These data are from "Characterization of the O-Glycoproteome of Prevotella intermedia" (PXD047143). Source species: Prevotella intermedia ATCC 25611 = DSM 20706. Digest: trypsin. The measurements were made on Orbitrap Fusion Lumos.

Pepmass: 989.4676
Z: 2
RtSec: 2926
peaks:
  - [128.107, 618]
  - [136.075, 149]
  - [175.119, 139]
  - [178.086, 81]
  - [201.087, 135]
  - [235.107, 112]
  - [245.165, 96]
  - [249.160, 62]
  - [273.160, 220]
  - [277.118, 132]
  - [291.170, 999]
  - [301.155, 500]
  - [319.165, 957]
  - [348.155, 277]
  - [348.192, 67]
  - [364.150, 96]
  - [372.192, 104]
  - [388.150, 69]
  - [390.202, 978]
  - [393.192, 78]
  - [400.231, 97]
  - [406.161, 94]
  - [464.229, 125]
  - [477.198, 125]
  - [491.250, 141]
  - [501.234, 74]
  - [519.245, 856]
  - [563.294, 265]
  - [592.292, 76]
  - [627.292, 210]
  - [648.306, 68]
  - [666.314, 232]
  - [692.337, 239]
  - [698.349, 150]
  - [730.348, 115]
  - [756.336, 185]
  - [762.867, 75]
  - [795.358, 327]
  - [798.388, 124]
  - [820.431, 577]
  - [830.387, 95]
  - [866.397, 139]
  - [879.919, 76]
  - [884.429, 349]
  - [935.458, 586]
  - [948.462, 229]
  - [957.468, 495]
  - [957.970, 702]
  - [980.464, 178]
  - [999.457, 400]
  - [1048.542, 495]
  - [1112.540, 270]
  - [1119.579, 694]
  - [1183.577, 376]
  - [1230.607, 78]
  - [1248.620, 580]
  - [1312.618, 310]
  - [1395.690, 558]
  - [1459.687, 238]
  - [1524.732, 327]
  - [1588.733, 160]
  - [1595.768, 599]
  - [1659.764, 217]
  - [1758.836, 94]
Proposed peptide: (ac)-IYAEFEALDKEYAAM(ox)R
Reliability: high
Alternatives: none
Modified residues: acetylation on the N-terminus and oxidation on M15
Monoisotopic mass: 1976.9190 Da
Share of listed intensity explained: 95%
Bonds covered: 13 of 15
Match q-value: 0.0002
Peak assignments: 128.107 [a1+] | 136.075 [immonium Y] | 175.119 [y1+] | 201.087 [internal AE] | 235.107 [internal YA] | 277.118 [internal EF] | 291.170 [a2+] | 301.155 [b2-H2O+] | 319.165 [b2+] | 348.155 [internal AEF] | 364.150 [internal YAE] | 372.192 [b3-H2O+] | 388.150 [internal EFE-H2O] | 390.202 [b3+] | 393.192 [y3+] | 400.231 [y4-CH4SO+] | 406.161 [internal EFE] | 464.229 [y4+] | 477.198 [internal AEFE] | 491.250 [a4+] | 501.234 [b4-H2O+] | 519.245 [b4+] | 563.294 [y5-CH4SO+] | 592.292 [y10++] | 627.292 [y5+] | 648.306 [b5-H2O+] | 666.314 [b5+] | 692.337 [y6-CH4SO+] | 698.349 [y12-CH4SO++] | 730.348 [y12++] | 756.336 [y6+] | 795.358 [b6+] | 798.388 [y14-CH4SO++] | 820.431 [y7-CH4SO+] | 830.387 [y14++] | 866.397 [b7+] | 884.429 [y7+] | 935.458 [y8-CH4SO+] | 957.468 [precursor-CH4SO++] | 957.970 [precursor-CH4SO++ M+1] | 980.464 [precursor-H2O++] | 999.457 [y8+] | 1048.542 [y9-CH4SO+] | 1112.540 [y9+] | 1119.579 [y10-CH4SO+] | 1183.577 [y10+] | 1248.620 [y11-CH4SO+] | 1312.618 [y11+] | 1395.690 [y12-CH4SO+] | 1459.687 [y12+] | 1524.732 [y13-CH4SO+] | 1588.733 [y13+] | 1595.768 [y14-CH4SO+] | 1659.764 [y14+] | 1758.836 [y15-CH4SO+]